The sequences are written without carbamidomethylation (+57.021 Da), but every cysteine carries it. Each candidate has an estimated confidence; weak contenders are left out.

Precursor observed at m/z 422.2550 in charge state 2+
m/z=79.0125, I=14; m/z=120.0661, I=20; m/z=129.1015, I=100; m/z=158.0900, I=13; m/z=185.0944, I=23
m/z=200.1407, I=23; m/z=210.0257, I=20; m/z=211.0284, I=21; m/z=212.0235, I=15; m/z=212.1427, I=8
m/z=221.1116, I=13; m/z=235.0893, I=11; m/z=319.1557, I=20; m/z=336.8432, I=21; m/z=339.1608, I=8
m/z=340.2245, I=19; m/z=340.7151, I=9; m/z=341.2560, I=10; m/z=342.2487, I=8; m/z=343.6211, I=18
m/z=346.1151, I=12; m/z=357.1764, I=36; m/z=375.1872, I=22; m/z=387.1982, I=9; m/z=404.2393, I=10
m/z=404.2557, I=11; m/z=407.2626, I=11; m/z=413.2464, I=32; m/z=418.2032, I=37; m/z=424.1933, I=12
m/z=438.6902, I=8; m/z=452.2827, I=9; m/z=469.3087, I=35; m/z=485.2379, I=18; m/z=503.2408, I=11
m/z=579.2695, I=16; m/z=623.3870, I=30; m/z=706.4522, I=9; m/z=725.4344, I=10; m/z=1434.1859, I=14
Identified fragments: 120.0661 y(1) | 221.1116 y(2) | 341.2560 b(3) | 357.1764 y(4)-H2O | 375.1872 y(4) | 413.2464 precursor-H2O++ | 452.2827 b(4)-NH3 | 469.3087 b(4) | 485.2379 y(5)-H2O | 503.2408 y(5) | 623.3870 b(6)
Peptide: KVLQPGTT (90%)
Molecular formula: C37H66N10O12
Protein: Sperm acrosome associated 9 (SPACA9, A0A5F5Q2M0)
Location: 161-168
Taxon: Equus caballus
Stretches of unproven order: K1-L3, P5-G6

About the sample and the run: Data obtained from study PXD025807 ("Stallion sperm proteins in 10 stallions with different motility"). The sample under study is from Equus caballus. Conditions of this sample: material: spermatozoa; method: reversed-phase UHPLC, positive ESI, Q-TOF, auto MS/MS, label-free. The digesting enzyme was trypsin. Precursor fragmentation: CID.